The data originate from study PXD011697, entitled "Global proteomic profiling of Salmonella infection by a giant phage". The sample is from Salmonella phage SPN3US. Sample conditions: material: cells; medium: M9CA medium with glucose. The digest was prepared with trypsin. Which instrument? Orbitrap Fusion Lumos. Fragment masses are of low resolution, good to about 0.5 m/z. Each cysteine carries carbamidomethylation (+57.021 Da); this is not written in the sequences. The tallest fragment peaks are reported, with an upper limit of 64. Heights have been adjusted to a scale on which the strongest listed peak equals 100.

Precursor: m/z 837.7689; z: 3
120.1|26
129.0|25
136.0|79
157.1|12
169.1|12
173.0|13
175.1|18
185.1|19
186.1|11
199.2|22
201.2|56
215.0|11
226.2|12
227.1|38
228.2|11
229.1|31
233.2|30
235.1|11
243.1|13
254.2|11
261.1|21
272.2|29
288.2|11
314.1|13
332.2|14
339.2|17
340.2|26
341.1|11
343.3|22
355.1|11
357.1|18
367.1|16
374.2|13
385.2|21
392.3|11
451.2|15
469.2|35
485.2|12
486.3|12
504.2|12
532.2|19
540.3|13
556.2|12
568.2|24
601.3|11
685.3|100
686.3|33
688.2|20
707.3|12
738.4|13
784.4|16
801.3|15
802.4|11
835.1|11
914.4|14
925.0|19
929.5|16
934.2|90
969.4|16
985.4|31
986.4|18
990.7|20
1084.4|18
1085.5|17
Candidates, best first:
  EAALFLPTGTQANLVALLSHCER - very high, 99%
Molecular formula: C110H179N31O34S; Matched intensity: 36%; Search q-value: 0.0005; Neutral mass: 2510.285 Da
Interpreted peaks: [(934.2, "y17++"), (201.2, "b2"), (985.4, "y8"), (272.2, "b3"), (120.1, "imm F"), (385.2, "b4"), (688.2, "y5"), (990.7, "y18++"), (532.2, "b5"), (986.4, "y8 13C"), (1084.4, "y9"), (175.1, "y1"), (367.1, "b4-H2O"), (784.4, "y6-NH3"), (801.3, "y6"), (914.4, "y7"), (173.0, "a2"), (157.1, "y1-H2O"), (504.2, "a5 or y13+++"), (601.3, "y4"), (835.1, "y15++")]